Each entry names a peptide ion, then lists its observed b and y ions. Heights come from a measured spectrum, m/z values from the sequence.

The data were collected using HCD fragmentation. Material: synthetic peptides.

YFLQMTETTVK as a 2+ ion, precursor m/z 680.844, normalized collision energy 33
147.113=0.120 [y1]
246.181=0.075 [y2]
311.139=1.000 [b2]
339.687=0.012 [y6 2+]
347.229=0.124 [y3]
424.223=0.108 [b3]
448.277=0.234 [y4]
469.237=0.023 [y8 2+]
525.779=0.010 [y9 2+]
552.282=0.029 [b4]
577.319=0.146 [y5]
599.313=0.011 [y10 2+]
678.367=0.418 [y6]
683.322=0.011 [b5]
809.407=0.800 [y7]
937.466=0.489 [y8]
1050.550=0.667 [y9]
1197.618=0.085 [y10]

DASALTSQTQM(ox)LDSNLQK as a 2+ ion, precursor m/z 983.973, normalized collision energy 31
147.113=0.465 [y1]
274.103=0.790 [b3]
345.140=0.963 [b4]
458.225=0.726 [b5]
559.272=0.420 [b6]
589.330=1.000 [y5]
704.357=0.771 [y6]
817.441=0.470 [y7]
964.477=0.510 [y8]
1193.583=0.941 [y10]
1408.674=0.604 [y12]
1509.721=0.877 [y13]

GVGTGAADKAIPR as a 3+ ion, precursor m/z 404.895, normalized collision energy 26
157.097=0.104 [b2]
175.119=0.040 [y1]
214.119=0.006 [b3]
272.172=0.139 [y2]
315.166=0.011 [b4]
372.188=0.008 [b5]
385.256=0.020 [y3]
385.730=0.024 [y7 2+]
421.248=0.025 [y8 2+]
449.759=0.114 [y9 2+]
456.293=0.047 [y4]
500.283=0.068 [y10 2+]
519.783=0.143 [b12 2+]
528.793=1.000 [y11 2+]
584.388=0.032 [y5]
699.415=0.032 [y6]
770.452=0.037 [y7]
898.510=0.016 [y9]